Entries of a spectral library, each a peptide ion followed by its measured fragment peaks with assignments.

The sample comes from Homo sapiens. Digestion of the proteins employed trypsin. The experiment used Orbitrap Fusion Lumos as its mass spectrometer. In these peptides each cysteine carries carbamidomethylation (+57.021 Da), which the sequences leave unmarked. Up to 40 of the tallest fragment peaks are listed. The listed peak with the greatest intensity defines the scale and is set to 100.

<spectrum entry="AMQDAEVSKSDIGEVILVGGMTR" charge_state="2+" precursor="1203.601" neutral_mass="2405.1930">
<mz>175.119 178.217 244.092 315.129 444.170 446.171 464.230 469.315 513.315 517.209 521.250 620.319 646.251 733.402 745.314 832.357 846.486 945.546 960.451 981.020 1039.047 1047.473 1074.583 1094.052 1102.563 1131.618 1162.499 1194.597 1244.704 1275.594 1359.725 1446.759 1561.777 1574.849 1661.884 1673.782 1760.960 1885.925 1886.980 1889.992</mz>
<ab>7.15 14.38 10.12 8.39 10.08 16.26 7.71 12.90 7.91 12.70 58.29 23.69 34.20 32.32 17.79 11.32 21.00 26.13 7.01 19.62 8.09 11.20 8.05 7.38 12.47 57.22 14.26 12.35 41.36 14.25 33.60 99.68 7.66 36.99 100.00 9.03 32.73 7.34 8.66 13.86</ab>
<annotation>"y1" "" "int(QD)" "int(QDA)" "int(QDAE)" "b4" "y4" "" "" "b5" "y5" "y6" "b6" "y7" "b7" "b8" "y8" "y9" "b9" "y19++" "" "b10" "y10" "y21-NH3++" "y21++" "y11" "b11" "prec-H2O++" "y12" "b12" "y13" "y14" "" "y15" "y16" "b16" "y17" "b18" "" "y18"</annotation>
</spectrum>
Confidence in the match: high